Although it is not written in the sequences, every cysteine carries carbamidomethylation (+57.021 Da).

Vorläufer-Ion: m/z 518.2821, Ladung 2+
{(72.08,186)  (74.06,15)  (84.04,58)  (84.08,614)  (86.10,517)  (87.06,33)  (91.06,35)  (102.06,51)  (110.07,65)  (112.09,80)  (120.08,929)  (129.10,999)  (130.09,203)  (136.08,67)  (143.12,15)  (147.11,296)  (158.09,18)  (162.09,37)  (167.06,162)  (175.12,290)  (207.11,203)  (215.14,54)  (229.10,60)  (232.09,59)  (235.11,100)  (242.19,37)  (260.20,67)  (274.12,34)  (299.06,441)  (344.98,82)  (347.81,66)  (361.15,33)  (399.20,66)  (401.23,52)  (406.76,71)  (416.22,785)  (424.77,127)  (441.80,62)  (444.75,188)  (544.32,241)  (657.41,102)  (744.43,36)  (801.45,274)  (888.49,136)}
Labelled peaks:
175.12: y1 +R
416.22: y4 +PGS
544.32: y5 +K
657.41: y6 +L
744.43: y7 +S
801.45: y8 +G
401.23: y8++
888.49: y9 +S
444.75: y9++
235.11: b2 +FS
158.09: y1-NH3
399.20: y4-NH3
274.12: b3-H2O
361.15: b4-H2O
207.11: a2
232.09: internal SGS
242.19: internal LK
84.08: K-NH3 immonium
86.10: L/I immonium
112.09: R-NH3 immonium
120.08: F immonium
Peptide candidates:
* FSGSLKPGSR (confident)
PTMs: none | Formula: C45H74N14O14 | Mass error: -1.2 ppm | Matched intensity: 60% | Residues the ladder does not order: P7-S9

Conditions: The sample originates from Arabidopsis thaliana. Recorded for this sample: strain: Col-0; material: roots; treatment: naphthyl acetic acid; dose: 5 µM; time: 3 days after treatment (17 days growth); medium: 0.3x Murashige and Skoog, 1% sucrose, liquid; extract: anti-GFP co-immunoprecipitation of crosslinked microsomes. The sample was digested using trypsin. The spectra were recorded on Q Exactive.